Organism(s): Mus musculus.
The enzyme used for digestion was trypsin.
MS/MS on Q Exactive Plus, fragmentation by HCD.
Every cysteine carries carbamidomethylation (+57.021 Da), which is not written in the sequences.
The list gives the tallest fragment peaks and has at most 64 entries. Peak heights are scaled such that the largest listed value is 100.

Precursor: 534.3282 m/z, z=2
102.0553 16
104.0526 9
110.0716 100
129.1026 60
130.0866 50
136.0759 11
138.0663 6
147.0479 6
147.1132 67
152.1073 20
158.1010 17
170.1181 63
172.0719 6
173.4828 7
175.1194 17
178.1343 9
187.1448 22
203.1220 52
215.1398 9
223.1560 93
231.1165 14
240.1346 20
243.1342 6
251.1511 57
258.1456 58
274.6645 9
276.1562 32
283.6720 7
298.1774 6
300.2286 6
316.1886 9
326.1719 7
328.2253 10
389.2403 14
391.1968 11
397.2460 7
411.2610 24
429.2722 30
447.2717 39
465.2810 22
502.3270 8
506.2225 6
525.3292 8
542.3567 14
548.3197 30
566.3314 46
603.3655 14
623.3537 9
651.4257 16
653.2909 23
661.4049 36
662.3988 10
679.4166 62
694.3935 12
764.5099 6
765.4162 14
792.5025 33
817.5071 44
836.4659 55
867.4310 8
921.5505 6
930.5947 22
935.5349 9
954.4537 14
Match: HIK[hydroxyisobutyryl]TLIEK (prob. 90%)
PTMs: hydroxyisobutyrylation on K3
Molecular formula: C49H86N12O14
Theoretical neutral mass: 1066.6386 Da
Precursor mass error: +3.0 ppm
Intensity explained: 72%
Bonds covered: 7 of 7
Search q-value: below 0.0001
Protein's organism: Mus musculus
Neutral mass: 1066.642 Da
What each peak is: 102.0553 (imm. E), 110.0716 (imm. H), 129.1026 (y1-H2O), 130.0866 (y1-NH3), 147.1132 (y1), 187.1448 (internal TL-CO), 215.1398 (internal TL), 223.1560 (a2), 243.1342 (internal IE), 251.1511 (b2), 258.1456 (y2-H2O), 274.6645 (b4-H2O++), 276.1562 (y2), 283.6720 (b4++), 298.1774 (internal K[hydroxyisobutyryl]T-H2O), 300.2286 (internal IK[hydroxyisobutyryl]-CO), 316.1886 (internal K[hydroxyisobutyryl]T), 328.2253 (internal IK[hydroxyisobutyryl]), 389.2403 (y3), 411.2610 (internal IK[hydroxyisobutyryl]T-H2O), 429.2722 (internal IK[hydroxyisobutyryl]T), 447.2717 (b3-H2O), 465.2810 (b3), 502.3270 (y4), 525.3292 (precursor-H2O++), 542.3567 (internal IK[hydroxyisobutyryl]TL), 548.3197 (b4-H2O), 566.3314 (b4), 603.3655 (y5), 651.4257 (a5), 661.4049 (b5-H2O), 662.3988 (b5-NH3), 679.4166 (b5), 764.5099 (a6), 792.5025 (b6), 817.5071 (y6), 921.5505 (b7), 930.5947 (y7)